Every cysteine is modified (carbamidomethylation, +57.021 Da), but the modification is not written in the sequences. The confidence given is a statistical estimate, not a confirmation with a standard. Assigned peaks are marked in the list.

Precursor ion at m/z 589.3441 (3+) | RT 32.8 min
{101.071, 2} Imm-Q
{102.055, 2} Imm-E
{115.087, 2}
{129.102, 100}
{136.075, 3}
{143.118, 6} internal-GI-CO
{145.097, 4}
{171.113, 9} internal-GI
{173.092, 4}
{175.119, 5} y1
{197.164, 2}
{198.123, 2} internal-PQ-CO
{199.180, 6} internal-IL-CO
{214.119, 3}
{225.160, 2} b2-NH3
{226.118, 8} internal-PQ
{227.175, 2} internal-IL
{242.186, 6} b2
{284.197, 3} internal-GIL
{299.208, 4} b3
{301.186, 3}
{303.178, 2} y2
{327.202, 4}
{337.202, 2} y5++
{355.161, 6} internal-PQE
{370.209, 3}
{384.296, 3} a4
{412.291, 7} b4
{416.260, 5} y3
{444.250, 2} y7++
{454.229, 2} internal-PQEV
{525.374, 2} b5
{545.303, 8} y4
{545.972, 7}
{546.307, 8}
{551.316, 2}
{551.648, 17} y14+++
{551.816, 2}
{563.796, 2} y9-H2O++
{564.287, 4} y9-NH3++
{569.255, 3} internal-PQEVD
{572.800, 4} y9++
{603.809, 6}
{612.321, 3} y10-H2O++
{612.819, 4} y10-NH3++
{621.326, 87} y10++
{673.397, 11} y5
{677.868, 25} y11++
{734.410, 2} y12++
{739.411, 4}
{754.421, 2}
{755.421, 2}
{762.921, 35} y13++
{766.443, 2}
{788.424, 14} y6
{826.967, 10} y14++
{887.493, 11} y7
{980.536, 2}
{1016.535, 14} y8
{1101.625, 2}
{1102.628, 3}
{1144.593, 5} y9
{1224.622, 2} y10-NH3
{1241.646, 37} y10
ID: IKGILPQEVDKEIQR (prob. 0.99)
Chemical formula: C78H136N22O24 | Theoretical neutral mass: 1765.0098 Da | Intensity explained: 70% | Backbone bonds with an ion: 14 of 14 | Organism: Homo sapiens | Stretches of unproven order: none

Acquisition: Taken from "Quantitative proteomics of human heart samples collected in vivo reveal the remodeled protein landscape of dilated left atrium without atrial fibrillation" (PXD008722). The biological material was derived from Homo sapiens. Sample details: material: right atrium biopsy; clinical group: mitral valve regurgitation; fraction: 8. Digested with trypsin. The peptide ions were fragmented by HCD; the mass spectrometer was Q Exactive.